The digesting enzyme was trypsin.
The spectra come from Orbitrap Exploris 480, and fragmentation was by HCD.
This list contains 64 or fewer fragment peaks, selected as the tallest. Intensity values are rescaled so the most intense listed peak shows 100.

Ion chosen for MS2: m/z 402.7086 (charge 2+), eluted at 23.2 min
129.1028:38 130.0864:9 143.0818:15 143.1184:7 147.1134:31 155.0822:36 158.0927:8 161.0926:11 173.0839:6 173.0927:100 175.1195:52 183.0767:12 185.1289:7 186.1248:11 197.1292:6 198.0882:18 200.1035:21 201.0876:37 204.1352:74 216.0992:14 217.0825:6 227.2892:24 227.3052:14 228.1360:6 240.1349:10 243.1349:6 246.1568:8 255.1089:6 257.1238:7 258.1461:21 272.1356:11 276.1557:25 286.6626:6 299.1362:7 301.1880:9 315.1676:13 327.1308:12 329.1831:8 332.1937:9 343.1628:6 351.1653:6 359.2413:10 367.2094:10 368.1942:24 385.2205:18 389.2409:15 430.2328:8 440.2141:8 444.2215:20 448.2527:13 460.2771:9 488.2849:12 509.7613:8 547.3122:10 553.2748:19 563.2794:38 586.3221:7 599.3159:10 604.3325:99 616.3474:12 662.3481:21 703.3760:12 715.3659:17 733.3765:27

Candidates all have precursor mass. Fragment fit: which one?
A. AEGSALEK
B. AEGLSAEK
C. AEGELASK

Best fit: A
Count of matched b and y ions: 8 for A, 6 for B and 5 for C.

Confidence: high, 99%
Annotated peaks:
- y1-H2O+, 129.1028
- y1-NH3+, 130.0864
- y1+, 147.1134
- a2+, 173.0927
- b2-H2O+, 183.0767
- internal GSA-H2O, 198.0882
- b2+, 201.0876
- internal GSA, 216.0992
- y2-H2O+, 258.1461
- y2+, 276.1557
- b4-H2O+, 327.1308
- internal GSAL, 329.1831
- y3+, 389.2409
- y4+, 460.2771
- y5+, 547.3122
- y6-H2O+, 586.3221
- y6+, 604.3325
- y7-H2O+, 715.3659
- y7+, 733.3765